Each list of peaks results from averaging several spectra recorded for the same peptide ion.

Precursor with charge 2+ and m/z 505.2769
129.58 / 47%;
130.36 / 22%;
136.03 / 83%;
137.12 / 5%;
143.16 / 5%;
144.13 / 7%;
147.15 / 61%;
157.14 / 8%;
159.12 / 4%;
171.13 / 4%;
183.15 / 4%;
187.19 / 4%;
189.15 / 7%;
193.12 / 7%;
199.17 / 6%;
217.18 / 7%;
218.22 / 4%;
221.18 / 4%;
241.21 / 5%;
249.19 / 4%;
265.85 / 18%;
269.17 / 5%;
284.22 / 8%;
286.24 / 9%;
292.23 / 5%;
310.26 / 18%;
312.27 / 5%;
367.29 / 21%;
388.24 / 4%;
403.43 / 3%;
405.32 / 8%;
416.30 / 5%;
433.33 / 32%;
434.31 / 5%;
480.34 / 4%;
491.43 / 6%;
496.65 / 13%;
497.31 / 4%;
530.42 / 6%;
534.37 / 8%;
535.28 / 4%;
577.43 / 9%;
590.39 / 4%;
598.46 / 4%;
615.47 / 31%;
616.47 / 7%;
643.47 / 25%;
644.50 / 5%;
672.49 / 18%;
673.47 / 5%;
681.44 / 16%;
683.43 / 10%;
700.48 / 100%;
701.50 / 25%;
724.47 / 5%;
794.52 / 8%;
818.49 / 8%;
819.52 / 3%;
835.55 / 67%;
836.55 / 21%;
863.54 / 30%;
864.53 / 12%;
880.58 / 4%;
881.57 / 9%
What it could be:
1. REFPLGYK [99%]
Calculated monoisotopic mass: 1008.5393 Da
Ions assigned: imm(Y) (136.03), y1 (147.15), b4++ (265.85), b2-NH3 (269.17), b2 (286.24), y2-H2O (292.23), y2 (310.26), y3 (367.29), a3 (405.32), b3-NH3 (416.30), b3 (433.33), b3 isotope (434.31), y4 (480.34), prec-H2O++ (496.65), b4 (530.42), y5 (577.43), a5 (615.47), b5 (643.47), b5 isotope (644.50), a6 (672.49), b6-NH3 (683.43), b6 (700.48), b6 isotope (701.50), y6 (724.47), a7 or y7-H2O (835.55), b7 (863.54), b7 isotope (864.53)

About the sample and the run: Organism of origin: Zea mays. Acquired with HCD fragmentation. Fragment m/z values are accurate only to about 0.5.